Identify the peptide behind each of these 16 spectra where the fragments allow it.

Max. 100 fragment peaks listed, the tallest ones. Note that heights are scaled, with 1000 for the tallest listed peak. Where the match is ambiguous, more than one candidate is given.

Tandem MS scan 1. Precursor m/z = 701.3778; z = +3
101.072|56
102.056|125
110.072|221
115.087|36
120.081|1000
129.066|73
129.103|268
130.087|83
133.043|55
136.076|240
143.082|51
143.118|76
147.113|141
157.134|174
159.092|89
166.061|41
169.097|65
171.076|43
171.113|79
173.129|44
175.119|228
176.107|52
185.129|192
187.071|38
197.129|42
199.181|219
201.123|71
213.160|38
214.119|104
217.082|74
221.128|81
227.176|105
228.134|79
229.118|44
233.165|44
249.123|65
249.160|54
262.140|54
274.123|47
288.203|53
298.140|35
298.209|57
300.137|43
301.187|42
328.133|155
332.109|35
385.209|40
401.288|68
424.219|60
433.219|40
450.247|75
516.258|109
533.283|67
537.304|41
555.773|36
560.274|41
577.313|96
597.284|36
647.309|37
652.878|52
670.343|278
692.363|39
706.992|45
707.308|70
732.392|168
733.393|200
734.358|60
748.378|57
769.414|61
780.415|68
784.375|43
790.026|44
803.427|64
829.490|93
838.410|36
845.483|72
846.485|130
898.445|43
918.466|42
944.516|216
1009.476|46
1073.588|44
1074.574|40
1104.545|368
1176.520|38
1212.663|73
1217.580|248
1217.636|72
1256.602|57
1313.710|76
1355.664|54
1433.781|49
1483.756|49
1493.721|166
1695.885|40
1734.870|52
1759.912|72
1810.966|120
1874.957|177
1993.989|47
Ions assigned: y1 = 147.113, y2 = 262.140, y11 = 1212.663, y12 = 1313.710, y14++ = 780.415, y17 = 1874.957, b2 = 227.176, y1-H2O = 129.103, y1-NH3 = 130.087, y17-CH4SO = 1810.966, a2 = 199.181, immonium E = 102.056
Candidates:
1) LLDSLM[+15.9949]VTPSRPTVAIEDK with an M+1 precursor (0.75)

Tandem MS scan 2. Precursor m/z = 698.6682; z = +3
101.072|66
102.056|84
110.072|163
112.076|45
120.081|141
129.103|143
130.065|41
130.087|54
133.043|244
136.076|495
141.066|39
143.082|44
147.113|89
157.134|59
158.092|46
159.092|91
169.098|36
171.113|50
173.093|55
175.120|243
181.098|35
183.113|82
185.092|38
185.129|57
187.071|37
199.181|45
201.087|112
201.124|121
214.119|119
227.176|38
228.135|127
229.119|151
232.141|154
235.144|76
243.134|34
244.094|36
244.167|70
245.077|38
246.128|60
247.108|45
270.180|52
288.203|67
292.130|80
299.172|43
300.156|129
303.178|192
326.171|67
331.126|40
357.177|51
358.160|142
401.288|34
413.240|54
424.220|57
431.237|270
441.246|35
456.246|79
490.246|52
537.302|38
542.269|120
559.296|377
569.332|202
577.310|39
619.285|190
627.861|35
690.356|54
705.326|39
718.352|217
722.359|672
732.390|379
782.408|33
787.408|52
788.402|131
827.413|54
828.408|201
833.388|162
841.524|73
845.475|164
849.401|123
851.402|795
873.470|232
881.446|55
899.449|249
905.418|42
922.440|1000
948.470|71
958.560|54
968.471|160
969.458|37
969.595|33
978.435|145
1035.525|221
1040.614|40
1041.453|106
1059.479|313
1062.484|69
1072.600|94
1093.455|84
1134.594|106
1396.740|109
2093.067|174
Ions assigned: y1 = 175.120, y2 = 232.141, y3 = 303.178, y4 = 431.237, y5 = 559.296, y6 = 722.359, y7 = 851.402, y8 = 922.440, y9 = 1035.525, b2 = 171.113, b3 = 300.156, b4 = 413.240, b5 = 569.332, b8 = 828.408, b9 = 899.449, b10 = 1059.479, y1-NH3 = 158.092, y5-NH3 = 542.269, y6-NH3 = 705.326, y7-H2O = 833.388, y8-NH3 = 905.418, b9-H2O = 881.446, IA-CO internal = 157.134, AE-CO internal = 173.093, IA internal = 185.129, GE internal = 187.071, AE internal = 201.087, EL internal = 243.134, GDA internal = 244.094, LK[+27.9949] internal = 270.180, YQ internal = 292.130, SGDA internal = 331.126, GELK[+27.9949] internal = 456.246, immonium Q = 101.072, immonium E = 102.056, immonium C(cam) = 133.043, immonium Y = 136.076
Candidates:
1) IGELK[+27.9949]SGDAC[+57.0215]IAEYQQAGR (0.85)
From protein: Bifunctional ligase/repressor BirA (birA, P06709)

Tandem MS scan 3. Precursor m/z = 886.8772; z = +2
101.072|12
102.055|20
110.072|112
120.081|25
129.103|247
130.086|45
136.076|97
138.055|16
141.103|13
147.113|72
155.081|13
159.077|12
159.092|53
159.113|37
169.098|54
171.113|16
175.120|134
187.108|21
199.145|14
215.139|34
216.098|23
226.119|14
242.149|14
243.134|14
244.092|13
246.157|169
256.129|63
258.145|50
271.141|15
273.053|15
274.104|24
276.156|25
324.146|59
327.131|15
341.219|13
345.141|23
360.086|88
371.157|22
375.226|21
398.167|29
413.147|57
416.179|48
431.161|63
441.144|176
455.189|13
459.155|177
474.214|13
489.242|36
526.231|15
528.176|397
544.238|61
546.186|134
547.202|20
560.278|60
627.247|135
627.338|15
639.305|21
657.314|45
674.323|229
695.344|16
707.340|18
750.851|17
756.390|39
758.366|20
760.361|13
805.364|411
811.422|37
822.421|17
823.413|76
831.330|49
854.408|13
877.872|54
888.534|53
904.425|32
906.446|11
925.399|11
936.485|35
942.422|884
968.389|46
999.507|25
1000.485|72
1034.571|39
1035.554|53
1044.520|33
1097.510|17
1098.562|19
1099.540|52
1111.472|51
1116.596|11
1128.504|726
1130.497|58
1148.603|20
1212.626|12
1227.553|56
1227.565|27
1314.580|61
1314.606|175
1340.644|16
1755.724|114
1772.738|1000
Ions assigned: y1 = 175.120, y2 = 246.157, y4 = 489.242, y5 = 560.278, y6 = 674.323, y7 = 805.364, y8 = 942.422, y9 = 1128.504, y10 = 1227.565, y11 = 1314.606, y12++ = 707.340, y13++ = 750.851, b2 = 273.053, b3 = 360.086, b4 = 459.155, b5 = 546.186, b7 = 831.330, b8 = 968.389, y8-NH3 = 925.399, y9-NH3 = 1111.472, b4-H2O = 441.144, b5-H2O = 528.176, b6-H2O = 627.247, a4 = 431.161, precursor-H2O++ = 877.872, precursor = 1772.738, SV-CO internal = 159.113, SV-H2O internal = 169.098, SV internal = 187.108, NE-CO internal = 216.098, NE internal = 244.092, WH internal = 324.146, WHM internal = 455.189, immonium E = 102.055, immonium H = 110.072, immonium W = 159.092
Candidates:
1) C[+39.9949]ESVSVWHMNANEAR (0.75)

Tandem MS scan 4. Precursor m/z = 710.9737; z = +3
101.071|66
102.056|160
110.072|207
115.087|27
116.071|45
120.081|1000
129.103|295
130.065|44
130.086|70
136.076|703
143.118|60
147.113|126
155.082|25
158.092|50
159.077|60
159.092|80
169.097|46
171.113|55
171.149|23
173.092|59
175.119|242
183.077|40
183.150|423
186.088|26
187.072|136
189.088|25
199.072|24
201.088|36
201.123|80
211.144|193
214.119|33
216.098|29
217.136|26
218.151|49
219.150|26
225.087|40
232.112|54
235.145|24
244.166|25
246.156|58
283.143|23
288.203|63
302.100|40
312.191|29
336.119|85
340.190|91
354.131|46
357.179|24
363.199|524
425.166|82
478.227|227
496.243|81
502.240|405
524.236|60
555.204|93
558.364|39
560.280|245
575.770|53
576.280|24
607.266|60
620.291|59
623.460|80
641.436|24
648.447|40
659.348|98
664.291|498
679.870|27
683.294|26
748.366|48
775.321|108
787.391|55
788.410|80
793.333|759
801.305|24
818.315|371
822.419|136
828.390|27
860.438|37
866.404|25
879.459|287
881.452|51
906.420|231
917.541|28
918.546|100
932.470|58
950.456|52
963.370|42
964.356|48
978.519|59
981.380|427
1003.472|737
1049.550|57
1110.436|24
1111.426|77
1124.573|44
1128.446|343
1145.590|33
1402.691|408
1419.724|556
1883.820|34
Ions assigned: y1 = 175.119, y3 = 363.199, y4 = 478.227, y5 = 607.266, y6 = 664.291, y7 = 793.333, y8 = 906.420, y9 = 1003.472, y9++ = 502.240, y10++ = 575.770, b7 = 818.315, b8 = 981.380, b9 = 1128.446, y1-NH3 = 158.092, y7-H2O = 775.321, b8-H2O = 963.370, b8-NH3 = 964.356, b9-H2O = 1110.436, b9-NH3 = 1111.426, EG-CO internal = 159.077, PI-CO internal = 183.150, EG internal = 187.072, ST internal = 189.088, PI internal = 211.144, GEN[+0.9840] internal = 302.100, PIE internal = 340.190, immonium E = 102.056, immonium F = 120.081, immonium Y = 136.076
Candidates:
1) KDDNSEEYFPIEGEN[+0.9840]STR (0.99)
From protein: Uncharacterized protein (Tb11.01.8770, Q380Y7)

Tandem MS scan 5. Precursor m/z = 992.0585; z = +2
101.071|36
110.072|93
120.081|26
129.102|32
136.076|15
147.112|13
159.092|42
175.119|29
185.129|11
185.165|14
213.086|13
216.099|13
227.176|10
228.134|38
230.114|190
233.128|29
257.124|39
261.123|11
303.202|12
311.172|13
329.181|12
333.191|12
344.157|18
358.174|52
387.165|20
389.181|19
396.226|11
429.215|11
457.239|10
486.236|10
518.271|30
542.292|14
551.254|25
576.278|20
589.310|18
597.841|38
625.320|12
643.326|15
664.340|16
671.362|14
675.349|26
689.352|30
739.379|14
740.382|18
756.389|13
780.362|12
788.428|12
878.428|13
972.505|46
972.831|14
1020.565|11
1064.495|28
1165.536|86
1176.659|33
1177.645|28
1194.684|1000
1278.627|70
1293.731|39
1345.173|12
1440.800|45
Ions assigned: y1 = 175.119, y11 = 1194.684, y11++ = 597.841, y12 = 1293.731, y13 = 1440.800, b2 = 185.129, b5 = 542.292, b6 = 689.352, b7 = 788.428, y11-H2O = 1176.659, y11-NH3 = 1177.645, b4-H2O = 396.226, b6-H2O = 671.362, LL internal = 227.176, QV internal = 228.134, TQ internal = 230.114, QQ internal = 257.124, TQQ internal = 358.174, immonium Q = 101.071, immonium F = 120.081
Candidates:
1) IATQQFVPPGTVLLQVDR with an M+1 precursor (0.85)
From protein: SET domain-containing protein (Tb09.211.1620, Q38DZ4)

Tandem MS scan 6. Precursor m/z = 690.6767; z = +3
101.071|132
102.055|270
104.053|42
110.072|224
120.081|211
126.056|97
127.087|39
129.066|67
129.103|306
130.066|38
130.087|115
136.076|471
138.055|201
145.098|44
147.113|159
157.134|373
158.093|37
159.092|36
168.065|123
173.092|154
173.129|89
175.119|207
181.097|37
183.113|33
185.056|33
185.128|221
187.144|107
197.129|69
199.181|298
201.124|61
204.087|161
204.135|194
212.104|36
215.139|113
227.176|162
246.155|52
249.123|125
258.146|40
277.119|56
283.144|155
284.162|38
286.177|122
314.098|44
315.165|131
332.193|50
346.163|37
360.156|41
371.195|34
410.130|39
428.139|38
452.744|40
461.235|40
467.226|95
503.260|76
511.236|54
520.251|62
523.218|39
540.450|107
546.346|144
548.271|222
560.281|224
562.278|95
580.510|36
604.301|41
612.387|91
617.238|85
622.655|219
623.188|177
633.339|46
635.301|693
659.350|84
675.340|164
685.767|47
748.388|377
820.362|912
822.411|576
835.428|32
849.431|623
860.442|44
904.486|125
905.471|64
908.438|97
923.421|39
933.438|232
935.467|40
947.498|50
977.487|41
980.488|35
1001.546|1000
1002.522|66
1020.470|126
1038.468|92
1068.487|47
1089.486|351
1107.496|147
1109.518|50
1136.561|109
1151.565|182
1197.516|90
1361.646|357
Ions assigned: y1 = 147.113, y2 = 204.135, y3 = 332.193, y4 = 461.235, y5 = 548.271, y6 = 635.301, y7 = 748.388, y8 = 849.431, y11 = 1136.561, b4 = 562.278, b5++ = 346.163, b6 = 820.362, b7 = 933.438, b7++ = 467.226, b8 = 1020.470, b9 = 1107.496, y1-H2O = 129.103, y1-NH3 = 130.087, y3-NH3 = 315.165, y11-NH3++ = 560.281, b9-H2O = 1089.486, immonium Q = 101.071, immonium E = 102.055, immonium Y = 136.076
Candidates:
1) RYQNEELSSLTLSSEQGK with an M+1 precursor (0.99)
From protein: Uncharacterized protein (Tb11.1380, Q4FKA8)

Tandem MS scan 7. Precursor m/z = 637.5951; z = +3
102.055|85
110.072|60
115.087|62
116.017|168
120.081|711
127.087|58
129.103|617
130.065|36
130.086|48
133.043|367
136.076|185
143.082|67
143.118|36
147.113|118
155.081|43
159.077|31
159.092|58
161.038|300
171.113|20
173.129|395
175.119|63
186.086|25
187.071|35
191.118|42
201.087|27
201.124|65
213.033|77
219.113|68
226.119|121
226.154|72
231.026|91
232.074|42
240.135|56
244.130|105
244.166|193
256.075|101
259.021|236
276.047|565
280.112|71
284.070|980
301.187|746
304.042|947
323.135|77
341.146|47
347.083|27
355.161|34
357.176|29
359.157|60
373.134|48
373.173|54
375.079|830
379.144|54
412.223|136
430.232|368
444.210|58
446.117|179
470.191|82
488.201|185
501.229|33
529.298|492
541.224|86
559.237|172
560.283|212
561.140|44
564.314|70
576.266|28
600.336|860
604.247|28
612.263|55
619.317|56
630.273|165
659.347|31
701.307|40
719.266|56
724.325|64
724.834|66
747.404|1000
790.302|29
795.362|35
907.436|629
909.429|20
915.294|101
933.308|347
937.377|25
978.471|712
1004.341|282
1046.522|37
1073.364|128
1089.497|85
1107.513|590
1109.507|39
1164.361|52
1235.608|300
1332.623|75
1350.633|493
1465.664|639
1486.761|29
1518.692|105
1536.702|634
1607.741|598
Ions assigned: y9 = 907.436, y10 = 978.471, b3 = 244.130, b9 = 933.308, b10 = 1004.341, y1-H2O = 102.055, b2-H2O = 155.081, b3-H2O = 226.119, b4-NH3 = 341.146, b9-H2O = 915.294, immonium H = 110.072
Candidates:
1) TAANDDDDDAGQHVHTGAT (0.50)

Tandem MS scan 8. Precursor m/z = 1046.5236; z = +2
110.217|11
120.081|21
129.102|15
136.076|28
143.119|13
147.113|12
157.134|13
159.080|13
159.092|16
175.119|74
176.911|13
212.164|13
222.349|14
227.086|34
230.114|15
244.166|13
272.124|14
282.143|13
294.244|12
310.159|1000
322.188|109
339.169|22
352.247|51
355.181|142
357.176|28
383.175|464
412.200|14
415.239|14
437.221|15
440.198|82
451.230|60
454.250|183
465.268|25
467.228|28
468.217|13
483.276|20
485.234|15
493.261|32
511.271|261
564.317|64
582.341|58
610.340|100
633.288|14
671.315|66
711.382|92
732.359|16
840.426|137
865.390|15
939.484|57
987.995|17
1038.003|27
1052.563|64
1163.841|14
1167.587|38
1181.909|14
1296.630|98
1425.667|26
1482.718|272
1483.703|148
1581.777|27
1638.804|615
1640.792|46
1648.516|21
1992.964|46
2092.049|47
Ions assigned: y1 = 175.119, y2 = 322.188, y3 = 451.230, y4 = 564.317, y5 = 711.382, y6 = 840.426, y7 = 939.484, y8 = 1052.563, y9 = 1167.587, y10 = 1296.630, y11 = 1425.667, y12 = 1482.718, y13 = 1581.777, y14 = 1638.804, y15 = 1992.964, b2 = 454.250, b3 = 511.271, b4 = 610.340, y15-H2O++ = 987.995, b2-NH3 = 437.221, b3-H2O = 493.261, a3 = 483.276, a4 = 582.341, precursor-NH3++ = 1038.003, precursor = 2092.049, K[+226.0776]G internal = 412.200, immonium F = 120.081
Candidates:
1) VK[+226.0776]GVGEEDLVEFLEFR (0.90)

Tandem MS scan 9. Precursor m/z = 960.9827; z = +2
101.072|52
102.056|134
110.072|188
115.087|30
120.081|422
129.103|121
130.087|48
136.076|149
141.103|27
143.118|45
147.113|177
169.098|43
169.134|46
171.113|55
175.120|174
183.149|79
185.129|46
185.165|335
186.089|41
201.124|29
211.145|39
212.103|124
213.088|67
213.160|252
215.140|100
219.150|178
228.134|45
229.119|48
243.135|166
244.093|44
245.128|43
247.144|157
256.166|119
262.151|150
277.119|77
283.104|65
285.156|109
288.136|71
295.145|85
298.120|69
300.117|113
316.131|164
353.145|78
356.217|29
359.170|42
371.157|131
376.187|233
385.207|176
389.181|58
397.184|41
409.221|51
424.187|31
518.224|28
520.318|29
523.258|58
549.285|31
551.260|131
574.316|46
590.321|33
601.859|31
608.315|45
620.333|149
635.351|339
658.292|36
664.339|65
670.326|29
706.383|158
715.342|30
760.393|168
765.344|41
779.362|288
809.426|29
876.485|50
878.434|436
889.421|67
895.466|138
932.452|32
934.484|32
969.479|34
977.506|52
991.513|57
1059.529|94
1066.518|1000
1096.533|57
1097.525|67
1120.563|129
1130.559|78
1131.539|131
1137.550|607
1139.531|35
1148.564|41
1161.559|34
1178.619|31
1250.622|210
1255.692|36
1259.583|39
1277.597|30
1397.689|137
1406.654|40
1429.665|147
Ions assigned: y1 = 175.120, y2 = 262.151, y6 = 620.333, y9 = 969.479, y10 = 1066.518, y11 = 1137.550, y12 = 1250.622, y13 = 1397.689, b2 = 247.144, b3 = 376.187, b4 = 523.258, b5 = 670.326, y2-NH3 = 245.128, y16-NH3++ = 878.434, a2 = 219.150, EFF internal = 424.187, PSFDA internal = 518.224, immonium E = 102.056, immonium F = 120.081
Candidates:
1) FVEFFIAPSFDASSISR with an M+1 precursor (0.99)
From protein: Peptidase, putative (Tb08.10K10.800, Q57YQ9)

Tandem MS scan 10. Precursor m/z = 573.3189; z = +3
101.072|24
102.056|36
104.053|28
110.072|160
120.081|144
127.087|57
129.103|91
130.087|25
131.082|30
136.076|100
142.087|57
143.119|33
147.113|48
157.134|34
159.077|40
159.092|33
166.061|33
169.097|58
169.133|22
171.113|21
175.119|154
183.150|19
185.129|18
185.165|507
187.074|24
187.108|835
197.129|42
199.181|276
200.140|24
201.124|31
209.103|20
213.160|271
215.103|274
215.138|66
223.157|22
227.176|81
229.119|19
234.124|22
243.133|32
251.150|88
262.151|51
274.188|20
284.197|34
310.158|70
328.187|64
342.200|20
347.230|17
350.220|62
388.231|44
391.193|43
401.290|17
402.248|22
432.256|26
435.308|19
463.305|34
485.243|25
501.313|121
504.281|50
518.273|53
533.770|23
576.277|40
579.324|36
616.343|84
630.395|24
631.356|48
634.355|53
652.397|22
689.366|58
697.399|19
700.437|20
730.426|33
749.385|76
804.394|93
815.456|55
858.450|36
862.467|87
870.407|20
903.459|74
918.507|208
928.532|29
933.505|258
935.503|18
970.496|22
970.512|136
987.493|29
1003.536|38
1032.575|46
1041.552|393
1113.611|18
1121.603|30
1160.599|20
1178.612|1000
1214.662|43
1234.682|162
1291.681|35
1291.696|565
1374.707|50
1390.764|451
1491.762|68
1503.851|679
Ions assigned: y1 = 175.119, y2 = 274.188, y3 = 388.231, y4 = 501.313, y5 = 616.343, y6 = 970.512, y7 = 1041.552, y8 = 1178.612, y9 = 1291.696, y10 = 1390.764, y11 = 1503.851, b2 = 215.103, b3 = 328.187, y8-H2O = 1160.599, b7-H2O = 730.426, a2 = 187.108, VI-CO internal = 185.165, DI-CO internal = 201.124, HA internal = 209.103, VI internal = 213.160, IH-CO internal = 223.157, DI internal = 229.119, IH internal = 251.150, VIH internal = 350.220, IVIH internal = 463.305, immonium H = 110.072
Candidates:
1) DVIVIHAK[+226.0776]DINVR (0.90)
From protein: Uncharacterized protein (Tb08.4A8.650, Q57UV8)

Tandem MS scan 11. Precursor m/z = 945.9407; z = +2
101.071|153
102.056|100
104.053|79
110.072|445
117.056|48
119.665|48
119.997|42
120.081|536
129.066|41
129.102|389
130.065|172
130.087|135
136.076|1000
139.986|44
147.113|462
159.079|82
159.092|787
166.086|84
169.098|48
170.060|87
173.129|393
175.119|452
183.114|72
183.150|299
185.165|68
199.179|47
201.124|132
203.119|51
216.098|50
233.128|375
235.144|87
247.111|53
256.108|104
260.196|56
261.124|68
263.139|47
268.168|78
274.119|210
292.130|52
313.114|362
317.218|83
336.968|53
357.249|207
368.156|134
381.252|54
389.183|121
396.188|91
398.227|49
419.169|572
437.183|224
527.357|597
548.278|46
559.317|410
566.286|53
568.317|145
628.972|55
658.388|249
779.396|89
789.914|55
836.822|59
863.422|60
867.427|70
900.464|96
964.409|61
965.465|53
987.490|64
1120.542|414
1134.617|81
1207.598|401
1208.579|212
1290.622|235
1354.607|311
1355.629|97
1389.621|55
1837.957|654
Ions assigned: y1 = 147.113, y2 = 260.196, y3 = 317.218, y5 = 527.357, y8 = 900.464, y10 = 1120.542, y11 = 1207.598, y12 = 1354.607, b2 = 274.119, b3 = 437.183, y1-H2O = 129.102, y1-NH3 = 130.087, y12-CH4SO = 1290.622, b2-H2O = 256.108, b3-H2O = 419.169, PLG internal = 268.168, PLGL internal = 381.252, immonium E = 102.056, immonium M = 104.053, immonium Y = 136.076, immonium W = 159.092
Candidates:
1) WSYVM[+15.9949]SGYDEEPLGLK with an M+1 precursor (0.99)
From protein: Retrotransposon hot spot (RHS) protein, putative (3B10.5, Q584N8)

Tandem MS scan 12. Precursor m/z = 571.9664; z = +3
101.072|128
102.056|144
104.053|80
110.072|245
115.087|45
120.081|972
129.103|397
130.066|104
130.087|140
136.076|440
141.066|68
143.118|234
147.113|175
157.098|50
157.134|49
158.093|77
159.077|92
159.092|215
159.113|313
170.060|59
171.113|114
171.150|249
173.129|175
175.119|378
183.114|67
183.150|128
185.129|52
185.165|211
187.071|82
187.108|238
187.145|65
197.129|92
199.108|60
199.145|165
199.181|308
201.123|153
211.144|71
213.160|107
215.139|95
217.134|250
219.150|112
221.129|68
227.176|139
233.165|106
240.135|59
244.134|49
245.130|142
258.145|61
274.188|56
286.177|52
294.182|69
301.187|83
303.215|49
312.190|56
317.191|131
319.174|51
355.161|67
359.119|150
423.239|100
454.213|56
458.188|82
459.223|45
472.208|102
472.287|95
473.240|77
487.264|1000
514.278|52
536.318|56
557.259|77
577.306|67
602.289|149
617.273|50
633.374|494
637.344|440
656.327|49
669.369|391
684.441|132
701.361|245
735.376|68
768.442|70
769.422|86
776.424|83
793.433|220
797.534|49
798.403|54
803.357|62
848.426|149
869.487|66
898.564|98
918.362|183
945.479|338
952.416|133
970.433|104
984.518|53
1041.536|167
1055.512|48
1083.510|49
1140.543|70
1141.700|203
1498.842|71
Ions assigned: y1 = 175.119, y4 = 487.264, y4++ = 244.134, y5 = 602.289, y6 = 701.361, y7 = 848.426, y8 = 945.479, y8++ = 473.240, b2 = 199.145, y1-NH3 = 158.093, a2 = 171.150, N[+0.9840]GAD internal = 359.119, DVPF internal = 459.223, immonium F = 120.081
Candidates:
1) VVIN[+0.9840]GADVPFVDPNTR (0.85)
2) VVINGADVPFVDPNTR with an M+1 precursor (0.05)
Deamidation and a 13C precursor both add about 1 Da.
From protein: Carbamoyl phosphate synthase arginine-specific large chain (Tb05.6E7.720, Q57U86)

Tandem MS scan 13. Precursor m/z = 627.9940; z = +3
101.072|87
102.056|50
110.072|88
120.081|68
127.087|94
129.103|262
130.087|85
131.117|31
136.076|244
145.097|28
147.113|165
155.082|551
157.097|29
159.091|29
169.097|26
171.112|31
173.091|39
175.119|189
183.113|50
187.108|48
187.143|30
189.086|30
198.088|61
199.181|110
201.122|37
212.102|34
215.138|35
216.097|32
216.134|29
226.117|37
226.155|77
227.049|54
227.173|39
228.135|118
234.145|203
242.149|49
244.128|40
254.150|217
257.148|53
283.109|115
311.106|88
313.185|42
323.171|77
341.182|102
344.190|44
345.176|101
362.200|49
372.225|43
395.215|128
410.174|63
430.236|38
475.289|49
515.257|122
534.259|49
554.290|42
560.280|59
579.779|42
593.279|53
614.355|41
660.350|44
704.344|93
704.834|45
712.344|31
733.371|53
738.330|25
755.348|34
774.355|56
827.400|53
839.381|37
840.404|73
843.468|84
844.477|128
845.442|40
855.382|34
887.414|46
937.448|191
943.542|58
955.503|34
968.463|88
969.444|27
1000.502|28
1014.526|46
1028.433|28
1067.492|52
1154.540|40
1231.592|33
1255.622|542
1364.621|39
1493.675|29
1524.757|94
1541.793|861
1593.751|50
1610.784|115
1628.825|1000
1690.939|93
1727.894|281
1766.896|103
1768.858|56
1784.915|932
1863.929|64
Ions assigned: y1 = 147.113, y2 = 234.145, y3 = 362.200, y4 = 475.289, y6 = 733.371, y14 = 1541.793, y15 = 1628.825, y16 = 1727.894, y17 = 1784.915, b2 = 155.082, b3 = 254.150, b4 = 341.182, b14++ = 704.344, y1-H2O = 129.103, y1-NH3 = 130.087, y2-H2O = 216.134, y3-H2O = 344.190, y3-NH3 = 345.176, y3-NH3++ = 173.091, y14-NH3 = 1524.757, y17-H2O = 1766.896, b4-H2O = 323.171, a2 = 127.087, a3 = 226.155, a4 = 313.185, GV internal = 157.097, VS-H2O internal = 169.097, SL-H2O internal = 183.113, VS internal = 187.108, QS-H2O internal = 198.088, SL internal = 201.122, PN internal = 212.102, QS internal = 216.097, GVS-H2O internal = 226.117, LQ internal = 242.149, GVS internal = 244.128, immonium Q = 101.072, immonium E = 102.056
Candidates:
1) PGVSPGRPNSSLEELQSK (0.99)
From protein: Uncharacterized protein (Tb11.01.1390, Q383W6)

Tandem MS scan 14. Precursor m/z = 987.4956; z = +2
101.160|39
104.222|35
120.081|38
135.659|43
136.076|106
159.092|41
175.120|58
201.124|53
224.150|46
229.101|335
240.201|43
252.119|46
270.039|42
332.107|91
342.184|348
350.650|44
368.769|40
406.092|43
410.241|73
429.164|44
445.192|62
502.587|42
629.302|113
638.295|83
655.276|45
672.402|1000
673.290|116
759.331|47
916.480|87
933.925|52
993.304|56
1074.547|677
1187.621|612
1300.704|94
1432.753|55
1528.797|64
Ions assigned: y1 = 175.120, y6 = 672.402, y8 = 916.480, y10 = 1074.547, y11 = 1187.621, y12 = 1300.704, y14 = 1528.797, b2 = 201.124, b4 = 445.192, b6 = 673.290, b6-H2O = 655.276, PM internal = 229.101, SED internal = 332.107, PML internal = 342.184, SEDP internal = 429.164
Candidates:
1) LSEDPMLLSAEDPTSVLR with an M+1 precursor (0.90)
From protein: Uncharacterized protein (Tb10.70.4960, Q38BX5)

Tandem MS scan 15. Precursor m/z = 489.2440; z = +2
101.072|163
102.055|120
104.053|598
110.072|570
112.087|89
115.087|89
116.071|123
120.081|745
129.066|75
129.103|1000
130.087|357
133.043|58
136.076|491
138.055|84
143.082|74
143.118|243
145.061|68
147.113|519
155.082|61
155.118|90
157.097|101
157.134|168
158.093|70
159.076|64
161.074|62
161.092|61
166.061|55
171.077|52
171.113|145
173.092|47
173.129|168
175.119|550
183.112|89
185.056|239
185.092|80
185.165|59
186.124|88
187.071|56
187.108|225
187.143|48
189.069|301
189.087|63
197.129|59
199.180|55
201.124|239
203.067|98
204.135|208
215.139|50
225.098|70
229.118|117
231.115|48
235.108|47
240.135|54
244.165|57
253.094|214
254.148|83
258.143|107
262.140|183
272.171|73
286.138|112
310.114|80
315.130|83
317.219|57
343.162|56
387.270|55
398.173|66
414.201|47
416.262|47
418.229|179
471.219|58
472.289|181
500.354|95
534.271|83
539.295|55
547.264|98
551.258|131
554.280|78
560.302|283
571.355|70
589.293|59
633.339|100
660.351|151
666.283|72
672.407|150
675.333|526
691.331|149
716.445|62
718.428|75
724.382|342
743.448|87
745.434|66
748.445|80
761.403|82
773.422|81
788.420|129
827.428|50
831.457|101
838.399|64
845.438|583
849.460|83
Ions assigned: y1 = 147.113, y2 = 262.140, y4 = 418.229, y6 = 560.302, y7 = 675.333, y8 = 788.420, y9 = 845.438, b2 = 189.069, y1-H2O = 129.103, y1-NH3 = 130.087, y9-H2O = 827.428, a2 = 161.074, GLD internal = 286.138, DAAG internal = 315.130, AGVD internal = 343.162, immonium M = 104.053
Candidates:
1) MGLDAAGVDK with an M+1 precursor (0.99)
From protein: Ubiquitin carboxyl-terminal hydrolase, putative (Tb11.01.4060, Q382V7)

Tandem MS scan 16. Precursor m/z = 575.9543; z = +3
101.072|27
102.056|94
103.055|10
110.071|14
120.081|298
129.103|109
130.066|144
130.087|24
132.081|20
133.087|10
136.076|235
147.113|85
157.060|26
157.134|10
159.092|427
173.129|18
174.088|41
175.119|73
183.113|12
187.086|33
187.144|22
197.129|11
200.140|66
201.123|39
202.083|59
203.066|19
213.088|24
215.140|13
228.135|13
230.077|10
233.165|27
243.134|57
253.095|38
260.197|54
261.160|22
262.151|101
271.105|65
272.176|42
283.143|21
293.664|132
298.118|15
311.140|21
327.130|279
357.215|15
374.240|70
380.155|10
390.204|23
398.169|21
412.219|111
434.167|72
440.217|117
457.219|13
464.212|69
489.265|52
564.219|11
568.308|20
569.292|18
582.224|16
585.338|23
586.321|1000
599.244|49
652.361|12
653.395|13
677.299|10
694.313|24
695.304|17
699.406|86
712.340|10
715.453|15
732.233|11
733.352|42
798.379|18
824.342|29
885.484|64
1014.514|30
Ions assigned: y1 = 147.113, y2 = 260.197, y3 = 374.240, y4 = 489.265, y5 = 586.321, y5++ = 293.664, y6 = 699.406, y7 = 885.484, b2 = 202.083, b5 = 599.244, y1-H2O = 129.103, y1-NH3 = 130.087, y3-NH3 = 357.215, y5-NH3 = 569.292, b3-H2O = 271.105, b4-H2O = 434.167, b5-NH3 = 582.224, b6-H2O = 694.313, b6-NH3 = 695.304, b7-NH3 = 824.342, a2 = 174.088, NI-CO internal = 200.140, PN[+0.9840] internal = 213.088, IE-CO internal = 215.140, NI internal = 228.135, N[+0.9840]N internal = 230.077, FI-CO internal = 233.165, IE internal = 243.134, FI internal = 261.160, YF-CO internal = 283.143, YF internal = 311.140, PN[+0.9840]N internal = 327.130, FIE internal = 390.204, SYF internal = 398.169, IPN[+0.9840]N internal = 440.217, immonium E = 102.056, immonium F = 120.081, immonium Y = 136.076, immonium W = 159.092
Candidates:
1) NSSYFIEWIPN[+0.9840]NIK (0.95)
From protein: Tubulin beta chain (TB927.1.2330, Q4GYY6)

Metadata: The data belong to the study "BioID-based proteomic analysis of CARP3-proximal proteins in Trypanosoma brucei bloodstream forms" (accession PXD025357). organism=Trypanosoma brucei. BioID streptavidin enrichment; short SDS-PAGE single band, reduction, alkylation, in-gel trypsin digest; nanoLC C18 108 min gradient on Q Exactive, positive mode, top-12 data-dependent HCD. The proteins had been digested by trypsin. Instrument for these spectra: Q Exactive. Fragments with a clear isotope pattern were recalculated as singly charged ions.